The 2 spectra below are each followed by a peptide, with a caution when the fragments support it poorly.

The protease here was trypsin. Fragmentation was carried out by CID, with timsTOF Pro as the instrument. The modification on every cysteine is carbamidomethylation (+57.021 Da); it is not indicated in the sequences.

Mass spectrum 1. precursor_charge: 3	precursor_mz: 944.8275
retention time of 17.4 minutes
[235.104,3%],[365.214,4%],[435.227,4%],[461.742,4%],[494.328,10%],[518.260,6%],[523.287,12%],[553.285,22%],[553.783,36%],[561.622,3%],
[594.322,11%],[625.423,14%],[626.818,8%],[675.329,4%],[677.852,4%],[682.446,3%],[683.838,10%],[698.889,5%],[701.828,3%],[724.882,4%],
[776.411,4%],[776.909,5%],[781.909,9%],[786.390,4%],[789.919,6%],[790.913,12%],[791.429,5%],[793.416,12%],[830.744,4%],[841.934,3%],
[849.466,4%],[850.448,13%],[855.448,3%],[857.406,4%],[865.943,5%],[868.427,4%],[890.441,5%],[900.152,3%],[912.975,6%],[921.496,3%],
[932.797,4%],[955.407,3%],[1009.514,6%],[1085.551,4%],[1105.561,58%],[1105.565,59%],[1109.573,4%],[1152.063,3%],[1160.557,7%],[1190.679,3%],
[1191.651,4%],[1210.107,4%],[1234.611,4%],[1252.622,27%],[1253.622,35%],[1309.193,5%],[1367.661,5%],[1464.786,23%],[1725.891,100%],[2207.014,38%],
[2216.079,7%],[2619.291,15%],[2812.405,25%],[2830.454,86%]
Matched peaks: 365.214 -> y3; 523.287 -> y5; 594.322 -> y6; 793.416 -> y8; 921.496 -> y9; 1105.565 -> y11; 553.285 -> y11++; 1252.622 -> y12; 626.818 -> y12++; 1367.661 -> y13; 857.406 -> y17++; 2207.014 -> y22; 1160.557 -> y23++; 1210.107 -> y24++; 1253.622 -> y25++; 2619.291 -> y26; 625.423 -> b6; 682.446 -> b7; 1464.786 -> b15; 1234.611 -> y12-H2O; 675.329 -> y13-H2O++; 1152.063 -> y23-NH3++; 494.328 -> b5-H2O; 781.909 -> b16-NH3++; 855.448 -> b17-NH3++; 553.783 -> y11++ M+1
Potential peptides:
  VLLSVLGNHQGAGFAN(deam)FPSQQAASAFAK at M+1 | probable, 90%

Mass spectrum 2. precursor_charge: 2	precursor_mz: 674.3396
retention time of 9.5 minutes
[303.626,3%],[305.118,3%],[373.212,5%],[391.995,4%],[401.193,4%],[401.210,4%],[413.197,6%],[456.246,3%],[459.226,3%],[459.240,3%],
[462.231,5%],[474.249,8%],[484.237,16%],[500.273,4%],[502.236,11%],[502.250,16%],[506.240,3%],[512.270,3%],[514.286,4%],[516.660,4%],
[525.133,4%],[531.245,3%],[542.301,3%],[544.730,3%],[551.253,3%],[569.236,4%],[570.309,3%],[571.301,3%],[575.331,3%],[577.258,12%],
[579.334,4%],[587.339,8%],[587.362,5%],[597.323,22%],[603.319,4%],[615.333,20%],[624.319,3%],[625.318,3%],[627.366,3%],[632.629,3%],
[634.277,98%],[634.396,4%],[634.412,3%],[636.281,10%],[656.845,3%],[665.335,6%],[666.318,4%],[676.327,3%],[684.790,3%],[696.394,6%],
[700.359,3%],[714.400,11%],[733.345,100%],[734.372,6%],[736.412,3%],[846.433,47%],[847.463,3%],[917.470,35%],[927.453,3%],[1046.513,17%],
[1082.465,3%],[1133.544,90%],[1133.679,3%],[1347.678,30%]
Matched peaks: 634.277 -> y5; 733.345 -> y6; 846.433 -> y7; 474.249 -> y8++; 1133.544 -> y10; 502.250 -> b5; 615.333 -> b6; 714.400 -> b7; 502.236 -> y4-NH3; 484.237 -> b5-H2O; 597.323 -> b6-H2O; 696.394 -> b7-H2O; 587.339 -> a6; 665.335 -> prec-H2O++; 1347.678 -> prec
Potential peptides:
  ITGQ(deam)TIVN(deam)WEGK | likely, 65%
  none of these | unlikely, 35%